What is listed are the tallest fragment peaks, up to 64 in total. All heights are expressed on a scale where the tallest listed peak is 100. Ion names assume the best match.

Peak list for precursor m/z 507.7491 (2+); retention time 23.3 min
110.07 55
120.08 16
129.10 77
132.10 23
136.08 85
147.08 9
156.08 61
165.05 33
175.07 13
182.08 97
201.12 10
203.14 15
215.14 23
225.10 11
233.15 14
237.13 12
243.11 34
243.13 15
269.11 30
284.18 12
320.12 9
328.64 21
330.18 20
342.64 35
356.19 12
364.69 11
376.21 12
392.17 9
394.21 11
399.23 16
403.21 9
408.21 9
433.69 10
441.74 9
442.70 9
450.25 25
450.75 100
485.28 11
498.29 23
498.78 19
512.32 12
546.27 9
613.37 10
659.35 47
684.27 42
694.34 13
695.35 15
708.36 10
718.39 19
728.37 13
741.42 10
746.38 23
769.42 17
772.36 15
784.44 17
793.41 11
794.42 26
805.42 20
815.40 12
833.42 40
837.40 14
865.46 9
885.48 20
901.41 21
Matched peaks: [(182.08, "y_1 +Y"), (269.11, "y_2 +S"), (772.36, "y_6"), (901.41, "y_7 +E"), (243.13, "b_2 +IE"), (399.23, "b_3 +R"), (512.32, "b_4 +I"), (659.35, "b_5 +M(ox)"), (330.18, "b_5 2+"), (833.42, "b_7 +SS"), (708.36, "y_6-CH4SO"), (837.40, "y_7-CH4SO"), (442.70, "y_7-NH3 2+"), (728.37, "b_6-H2O"), (364.69, "b_6-H2O 2+"), (769.42, "b_7-CH4SO"), (815.40, "b_7-H2O"), (408.21, "b_7-H2O 2+"), (215.14, "a_2"), (805.42, "a_7"), (546.27, "internal ERIM(ox)"), (136.08, "immonium Y")]
Call: IERIM(ox)SSY
Estimated probability: 99%
Molecular formula: C43H71N11O15S
Calculated monoisotopic mass: 1013.4852 Da
Precursor mass error: -1.5 ppm
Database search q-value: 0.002

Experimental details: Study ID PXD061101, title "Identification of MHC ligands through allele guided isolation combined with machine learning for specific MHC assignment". The material is from Homo sapiens. Recorded for this sample: strain: LP-1; material: cell line MHC class I immunopeptides; extract: 20% acetonitrile C18 elution. No protease step here; the peptides were measured undigested. Acquisition details: instrument Q Exactive, fragmentation HCD.